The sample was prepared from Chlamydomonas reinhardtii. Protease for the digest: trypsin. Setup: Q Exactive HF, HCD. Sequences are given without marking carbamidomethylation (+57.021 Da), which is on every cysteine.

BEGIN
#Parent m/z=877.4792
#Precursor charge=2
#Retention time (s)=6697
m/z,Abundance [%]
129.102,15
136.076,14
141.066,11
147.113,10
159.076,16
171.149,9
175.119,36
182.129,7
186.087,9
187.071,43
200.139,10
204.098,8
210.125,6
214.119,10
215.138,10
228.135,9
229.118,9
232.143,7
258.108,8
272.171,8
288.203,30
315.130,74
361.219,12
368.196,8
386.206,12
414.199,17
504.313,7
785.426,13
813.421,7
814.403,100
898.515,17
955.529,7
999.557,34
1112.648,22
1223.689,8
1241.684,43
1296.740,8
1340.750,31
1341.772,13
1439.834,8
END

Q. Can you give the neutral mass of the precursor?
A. Using (m/z − 1.00728) × 2, the mass is 1752.944 Da.

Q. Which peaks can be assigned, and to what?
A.
ion	m/z
y1	175.119
y2	232.143
y7	785.426
y8	898.515
y9	999.557
y10	1112.648
y11	1241.684
y12	1340.750
y13	1439.834
b2	187.071
b3	315.130
b4	414.199
y11-H2O	1223.689
a2	159.076
a4	386.206
internal QV-CO	200.139
internal LT	215.138
internal QV	228.135
internal VE	229.118
internal EQ	258.108

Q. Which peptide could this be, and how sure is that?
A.
  GEQVVELTLTTHTLGR: 99%

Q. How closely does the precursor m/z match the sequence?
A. m/z calculated: 877.4758. Resulting error: +3.9 ppm.

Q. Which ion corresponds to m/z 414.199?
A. The ion b4 accounts for m/z 414.199: the first 4 residues (GEQV), charge 1+.

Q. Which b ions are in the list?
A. b2, b3 and b4.